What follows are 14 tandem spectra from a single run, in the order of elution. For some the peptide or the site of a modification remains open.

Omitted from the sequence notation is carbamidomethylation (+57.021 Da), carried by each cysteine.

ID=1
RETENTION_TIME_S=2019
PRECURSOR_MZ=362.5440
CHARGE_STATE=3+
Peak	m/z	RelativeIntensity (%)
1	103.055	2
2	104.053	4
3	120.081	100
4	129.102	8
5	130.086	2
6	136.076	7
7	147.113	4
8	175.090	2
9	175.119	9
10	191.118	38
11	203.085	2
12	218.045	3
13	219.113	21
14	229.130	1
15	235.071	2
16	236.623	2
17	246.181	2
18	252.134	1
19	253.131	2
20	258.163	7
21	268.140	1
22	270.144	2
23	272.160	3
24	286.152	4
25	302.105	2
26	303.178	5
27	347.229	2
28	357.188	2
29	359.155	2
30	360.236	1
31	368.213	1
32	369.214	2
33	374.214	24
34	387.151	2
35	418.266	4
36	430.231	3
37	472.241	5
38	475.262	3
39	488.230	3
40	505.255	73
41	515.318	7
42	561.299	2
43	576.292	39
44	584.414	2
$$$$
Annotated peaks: 147.11 (y1); 246.18 (y2); 347.23 (y3); 418.27 (y4); 515.32 (y5); 258.16 (y5^2); 472.24 (b4); 236.62 (b4^2); 129.10 (y1-H2O); 130.09 (y1-NH3)
Shortlist:
1. IKDDVPATVK (tentative)
2. LKDDVPATVK (doubtful)
These differ only by I and L, which have the same mass.

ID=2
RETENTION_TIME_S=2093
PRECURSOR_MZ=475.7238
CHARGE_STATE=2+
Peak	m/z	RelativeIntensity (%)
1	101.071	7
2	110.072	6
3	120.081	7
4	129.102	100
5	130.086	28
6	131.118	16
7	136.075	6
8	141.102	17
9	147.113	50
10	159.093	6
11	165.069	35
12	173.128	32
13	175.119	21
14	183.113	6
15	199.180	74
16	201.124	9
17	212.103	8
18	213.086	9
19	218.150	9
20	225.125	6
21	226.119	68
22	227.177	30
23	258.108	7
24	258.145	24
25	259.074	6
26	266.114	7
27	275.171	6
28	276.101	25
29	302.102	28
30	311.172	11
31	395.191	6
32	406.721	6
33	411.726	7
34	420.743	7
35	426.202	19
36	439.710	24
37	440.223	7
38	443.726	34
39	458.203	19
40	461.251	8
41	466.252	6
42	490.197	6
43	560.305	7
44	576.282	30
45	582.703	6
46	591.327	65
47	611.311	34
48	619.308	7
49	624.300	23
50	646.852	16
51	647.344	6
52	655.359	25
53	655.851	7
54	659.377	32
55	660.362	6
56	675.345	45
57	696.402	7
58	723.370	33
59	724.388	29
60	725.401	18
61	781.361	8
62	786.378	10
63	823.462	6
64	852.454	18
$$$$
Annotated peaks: 147.11 (y1); 275.17 (y2); 461.25 (y3); 576.28 (y4); 675.35 (y5); 276.10 (b2); 490.20 (b4); 129.10 (y1-H2O); 130.09 (y1-NH3); 258.15 (y2-NH3); 786.38 (y6-NH3); 212.10 (b2-CH4SO); 259.07 (b2-NH3); 311.17 (b3-CH4SO); 443.73 (prec-CH4SO^2); 101.07 (Imm-Q); 159.09 (Imm-W)
Shortlist:
1. M[+15.9949]QVDWQK (confident)
Modified residues: oxidation on M1 | Molecular formula: C41H63N11O13S | Precursor mass error: +0.3 ppm

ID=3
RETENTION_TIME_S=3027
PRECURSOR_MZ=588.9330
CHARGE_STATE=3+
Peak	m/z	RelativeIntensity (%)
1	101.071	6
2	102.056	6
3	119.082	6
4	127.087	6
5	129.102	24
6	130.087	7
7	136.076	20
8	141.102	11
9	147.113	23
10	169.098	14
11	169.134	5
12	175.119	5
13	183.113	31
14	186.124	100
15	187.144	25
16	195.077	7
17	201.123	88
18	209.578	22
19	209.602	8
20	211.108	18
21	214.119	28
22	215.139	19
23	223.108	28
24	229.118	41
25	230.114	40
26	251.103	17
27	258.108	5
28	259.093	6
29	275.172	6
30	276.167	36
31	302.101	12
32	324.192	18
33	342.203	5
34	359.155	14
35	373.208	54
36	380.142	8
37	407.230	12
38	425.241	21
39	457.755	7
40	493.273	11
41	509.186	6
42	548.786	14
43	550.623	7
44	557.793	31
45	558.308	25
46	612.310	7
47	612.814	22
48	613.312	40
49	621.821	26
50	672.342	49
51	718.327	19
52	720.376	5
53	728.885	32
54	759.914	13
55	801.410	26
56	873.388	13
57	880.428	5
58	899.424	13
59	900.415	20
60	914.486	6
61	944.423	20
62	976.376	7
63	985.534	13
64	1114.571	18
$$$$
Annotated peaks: 147.11 (y1); 275.17 (y3); 612.31 (y6); 873.39 (y8); 944.42 (y9); 214.12 (b2); 129.10 (y1-H2O); 130.09 (y1-NH3); 201.12 (y2-NH3); 880.43 (y9-CH4SO); 186.12 (a2); 258.11 (int. EGA); 509.19 (int. SYEE); 102.06 (Imm-E); 136.08 (Imm-Y)
Shortlist:
1. NVSYEEVANM[+15.9949]AHEGAK (fairly confident)
Modified residues: oxidation on M10 | Molecular formula: C73H113N21O28S | Precursor mass error: -0.7 ppm

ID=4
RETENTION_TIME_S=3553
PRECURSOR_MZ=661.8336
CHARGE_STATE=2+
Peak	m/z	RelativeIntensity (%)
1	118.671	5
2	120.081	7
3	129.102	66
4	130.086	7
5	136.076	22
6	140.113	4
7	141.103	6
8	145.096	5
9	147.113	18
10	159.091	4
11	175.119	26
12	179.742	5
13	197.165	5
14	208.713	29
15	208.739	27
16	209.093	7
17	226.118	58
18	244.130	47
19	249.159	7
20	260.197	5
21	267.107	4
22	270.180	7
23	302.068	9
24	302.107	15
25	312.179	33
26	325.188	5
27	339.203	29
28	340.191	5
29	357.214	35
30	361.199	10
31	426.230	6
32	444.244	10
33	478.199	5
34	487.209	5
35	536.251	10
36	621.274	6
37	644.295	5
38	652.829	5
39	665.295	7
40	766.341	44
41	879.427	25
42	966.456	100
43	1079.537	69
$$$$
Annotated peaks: 175.12 (y1); 536.25 (y4); 665.30 (y5); 766.34 (y6); 879.43 (y7); 966.46 (y8); 1079.54 (y9); 244.13 (b2); 357.21 (b3); 444.24 (b4); 226.12 (b2-H2O); 339.20 (b3-H2O); 340.19 (b3-NH3); 652.83 (prec-H2O^2)
Shortlist:
1. DKLSITEMTER (confident)
Modified residues: none | Molecular formula: C54H95N15O21S | Precursor mass error: -1.6 ppm

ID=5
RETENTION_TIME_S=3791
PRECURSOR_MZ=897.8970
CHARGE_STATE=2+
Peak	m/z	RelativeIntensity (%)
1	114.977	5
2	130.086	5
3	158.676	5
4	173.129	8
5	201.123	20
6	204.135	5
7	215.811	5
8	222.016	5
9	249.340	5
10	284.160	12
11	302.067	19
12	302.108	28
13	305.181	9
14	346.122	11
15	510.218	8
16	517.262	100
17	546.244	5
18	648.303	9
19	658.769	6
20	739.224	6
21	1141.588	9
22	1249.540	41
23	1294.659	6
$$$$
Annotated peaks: 204.14 (y2); 305.18 (y3); 517.26 (y5); 648.30 (y6); 1249.54 (y11); 201.12 (b2); 546.24 (b5); 130.09 (y1-NH3); 284.16 (b3-H2O); 173.13 (a2); 346.12 (int. TED)
Shortlist:
1. VTTEDPENNFMPDTGK (fairly confident)
Modified residues: none | Molecular formula: C75H115N19O30S | Precursor mass error: +0.9 ppm

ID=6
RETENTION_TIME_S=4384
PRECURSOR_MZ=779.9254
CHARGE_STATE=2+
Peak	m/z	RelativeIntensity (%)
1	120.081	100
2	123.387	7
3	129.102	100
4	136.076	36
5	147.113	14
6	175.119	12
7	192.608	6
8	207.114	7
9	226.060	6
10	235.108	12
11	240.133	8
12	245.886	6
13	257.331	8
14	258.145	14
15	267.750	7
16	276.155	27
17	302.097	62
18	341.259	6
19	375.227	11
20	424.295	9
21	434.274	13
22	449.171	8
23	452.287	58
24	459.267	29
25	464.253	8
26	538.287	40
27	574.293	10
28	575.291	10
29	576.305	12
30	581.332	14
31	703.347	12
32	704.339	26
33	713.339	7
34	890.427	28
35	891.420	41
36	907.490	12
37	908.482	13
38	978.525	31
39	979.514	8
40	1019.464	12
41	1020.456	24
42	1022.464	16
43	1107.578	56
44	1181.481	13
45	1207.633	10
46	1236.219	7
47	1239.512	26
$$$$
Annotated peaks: 147.11 (y1); 276.16 (y2); 375.23 (y3); 538.29 (y4); 907.49 (y8); 978.53 (y9); 1107.58 (y10); 452.29 (b4); 581.33 (b5); 908.48 (b9); 129.10 (y1-H2O); 258.15 (y2-H2O); 207.11 (b2-H2O); 434.27 (b4-H2O); 424.30 (a4); 136.08 (Imm-Y)
Shortlist:
1. [-17.0265]-QLKVEAGQAIYVEK (confident)
Modified residues: cyclisation to pyroglutamate on the N-terminus | Molecular formula: C71H115N17O22 | Precursor mass error: -2.6 ppm

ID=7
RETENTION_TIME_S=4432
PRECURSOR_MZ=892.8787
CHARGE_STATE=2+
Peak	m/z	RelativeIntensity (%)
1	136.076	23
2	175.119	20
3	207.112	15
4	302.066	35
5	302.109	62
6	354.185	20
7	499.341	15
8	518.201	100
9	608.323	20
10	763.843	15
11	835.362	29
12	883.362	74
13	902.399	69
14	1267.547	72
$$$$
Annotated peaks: 175.12 (y1); 883.36 (y7); 1267.55 (y11); 835.36 (y14^2); 518.20 (b4); 902.40 (b8)
Shortlist:
1. DRMDGVIDCSPFGCR (fairly confident)
Modified residues: only the fixed ones | Molecular formula: C71H113N23O25S3 | Precursor mass error: -0.7 ppm

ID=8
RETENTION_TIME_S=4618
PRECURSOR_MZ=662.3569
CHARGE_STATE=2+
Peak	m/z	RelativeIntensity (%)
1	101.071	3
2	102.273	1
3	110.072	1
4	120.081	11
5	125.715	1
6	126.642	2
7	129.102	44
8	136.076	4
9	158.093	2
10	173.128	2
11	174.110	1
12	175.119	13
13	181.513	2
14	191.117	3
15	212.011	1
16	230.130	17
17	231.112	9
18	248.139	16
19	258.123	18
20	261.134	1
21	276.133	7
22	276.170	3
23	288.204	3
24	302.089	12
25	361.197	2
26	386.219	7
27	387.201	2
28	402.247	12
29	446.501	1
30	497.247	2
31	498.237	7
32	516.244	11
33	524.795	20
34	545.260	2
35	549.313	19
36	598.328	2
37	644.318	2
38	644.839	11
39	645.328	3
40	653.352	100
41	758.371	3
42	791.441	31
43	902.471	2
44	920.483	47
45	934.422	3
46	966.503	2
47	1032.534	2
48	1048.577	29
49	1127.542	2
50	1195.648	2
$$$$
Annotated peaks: 175.12 (y1); 288.20 (y2); 402.25 (y3); 549.31 (y4); 791.44 (y6); 920.48 (y7); 1048.58 (y8); 524.80 (y8^2); 1195.65 (y9); 598.33 (y9^2); 276.13 (b2); 158.09 (y1-NH3); 902.47 (y7-H2O); 258.12 (b2-H2O); 386.22 (b3-H2O); 387.20 (b3-NH3); 516.24 (b4-NH3); 758.37 (b6-NH3); 101.07 (a1); 248.14 (a2); 653.35 (prec-H2O^2); 276.17 (int. FK); 120.08 (Imm-F)
Shortlist:
1. QFKEELFNLR (confident)
Modified residues: none | Molecular formula: C61H94N16O17 | Precursor mass error: +0.7 ppm

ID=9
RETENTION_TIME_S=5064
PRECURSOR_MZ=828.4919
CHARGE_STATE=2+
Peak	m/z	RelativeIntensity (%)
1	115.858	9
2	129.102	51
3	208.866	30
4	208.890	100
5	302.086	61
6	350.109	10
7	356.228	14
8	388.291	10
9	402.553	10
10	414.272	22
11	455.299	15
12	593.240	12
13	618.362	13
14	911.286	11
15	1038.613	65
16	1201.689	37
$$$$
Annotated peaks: 414.27 (y4); 1038.61 (y10); 1201.69 (y11); 356.23 (b3); 455.30 (b4); 618.36 (b5); 129.10 (y1-H2O)
Shortlist:
1. LNKVYPELTALPGIK (fairly confident)
Modified residues: none | Molecular formula: C78H130N18O21 | Precursor mass error: +2.1 ppm

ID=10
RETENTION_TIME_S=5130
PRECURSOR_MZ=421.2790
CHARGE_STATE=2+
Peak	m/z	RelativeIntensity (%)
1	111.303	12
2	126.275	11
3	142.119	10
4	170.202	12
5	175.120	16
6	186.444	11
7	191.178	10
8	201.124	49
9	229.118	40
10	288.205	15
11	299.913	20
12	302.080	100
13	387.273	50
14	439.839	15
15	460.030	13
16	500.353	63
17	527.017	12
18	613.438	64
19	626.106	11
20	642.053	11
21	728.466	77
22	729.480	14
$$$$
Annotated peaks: 175.12 (y1); 288.21 (y2); 387.27 (y3); 500.35 (y4); 613.44 (y5); 728.47 (y6); 229.12 (b2); 201.12 (a2)
Shortlist:
1. IDIIVLR (confident)
Modified residues: none | Molecular formula: C39H72N10O10 | Precursor mass error: +0.2 ppm

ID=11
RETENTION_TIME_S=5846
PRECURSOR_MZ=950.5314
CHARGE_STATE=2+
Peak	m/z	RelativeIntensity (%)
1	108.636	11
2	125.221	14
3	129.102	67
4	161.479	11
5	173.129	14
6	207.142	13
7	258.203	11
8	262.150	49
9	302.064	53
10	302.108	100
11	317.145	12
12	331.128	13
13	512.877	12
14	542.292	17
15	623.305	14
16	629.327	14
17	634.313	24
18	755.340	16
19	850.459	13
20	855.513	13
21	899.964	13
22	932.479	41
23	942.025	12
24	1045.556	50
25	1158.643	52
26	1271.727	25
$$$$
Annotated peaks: 262.15 (y2); 634.31 (y6); 932.48 (y9); 1045.56 (y10); 1158.64 (y11); 1271.73 (y12); 850.46 (y16^2); 629.33 (b6); 173.13 (a2)
Shortlist:
1. TVKDNAILLNAISGLDSR (fairly confident)
Modified residues: none | Molecular formula: C81H142N24O28 | Precursor mass error: +3.0 ppm

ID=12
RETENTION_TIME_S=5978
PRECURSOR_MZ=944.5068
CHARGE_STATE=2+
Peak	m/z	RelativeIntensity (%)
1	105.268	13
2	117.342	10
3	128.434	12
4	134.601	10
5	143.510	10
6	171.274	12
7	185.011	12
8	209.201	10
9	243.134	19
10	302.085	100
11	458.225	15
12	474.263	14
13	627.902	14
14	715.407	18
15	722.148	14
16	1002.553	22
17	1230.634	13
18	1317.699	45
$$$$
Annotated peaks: 474.26 (y4); 715.41 (y6); 1002.55 (y9); 1317.70 (y12); 243.13 (b2); 458.23 (b4)
Shortlist:
1. IETNLSEVTSVLQNVNK (fairly confident)
Modified residues: none | Molecular formula: C80H138N22O30 | Precursor mass error: +2.2 ppm

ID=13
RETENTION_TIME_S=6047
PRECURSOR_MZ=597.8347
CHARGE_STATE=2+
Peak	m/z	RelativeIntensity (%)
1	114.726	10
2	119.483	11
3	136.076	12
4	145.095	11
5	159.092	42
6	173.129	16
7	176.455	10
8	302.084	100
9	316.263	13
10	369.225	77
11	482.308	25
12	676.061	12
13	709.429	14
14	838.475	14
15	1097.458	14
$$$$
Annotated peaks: 369.23 (y3); 482.31 (y4); 709.43 (y6); 838.48 (y7); 159.09 (Imm-W)
Shortlist:
1. IGWENILPPR (tentative)
2. LGWENLLPPR (tentative)
These differ only by I and L, which have the same mass.

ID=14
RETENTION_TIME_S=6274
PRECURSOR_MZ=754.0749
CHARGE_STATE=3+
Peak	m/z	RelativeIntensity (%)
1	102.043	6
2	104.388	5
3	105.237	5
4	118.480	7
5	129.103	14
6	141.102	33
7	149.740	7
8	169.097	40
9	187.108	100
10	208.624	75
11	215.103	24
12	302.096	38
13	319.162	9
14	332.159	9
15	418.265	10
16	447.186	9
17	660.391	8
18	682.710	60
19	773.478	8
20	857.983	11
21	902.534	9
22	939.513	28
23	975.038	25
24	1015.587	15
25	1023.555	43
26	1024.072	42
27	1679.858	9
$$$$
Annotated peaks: 418.27 (y4); 660.39 (y6); 773.48 (y7); 1015.59 (y9); 857.98 (y15^2); 939.51 (y16^2); 975.04 (y17^2); 1023.56 (y18^2); 682.71 (y18^3); 215.10 (b2); 129.10 (y1-H2O); 187.11 (a2); 141.10 (int. PA-CO); 169.10 (int. PA); 332.16 (int. PAY); 447.19 (int. PAYD)
Shortlist:
1. DVPAYDQLNTKIEILETGIK (fairly confident)
Modified residues: none | Molecular formula: C101H166N24O34 | Precursor mass error: +1.3 ppm

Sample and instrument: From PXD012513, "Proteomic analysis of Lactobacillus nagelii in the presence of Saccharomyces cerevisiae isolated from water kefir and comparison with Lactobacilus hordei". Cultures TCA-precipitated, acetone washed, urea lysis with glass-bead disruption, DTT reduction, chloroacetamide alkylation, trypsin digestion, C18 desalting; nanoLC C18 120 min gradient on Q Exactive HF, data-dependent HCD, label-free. The peptides result from digestion with trypsin. Acquisition: HCD on Q Exactive HF.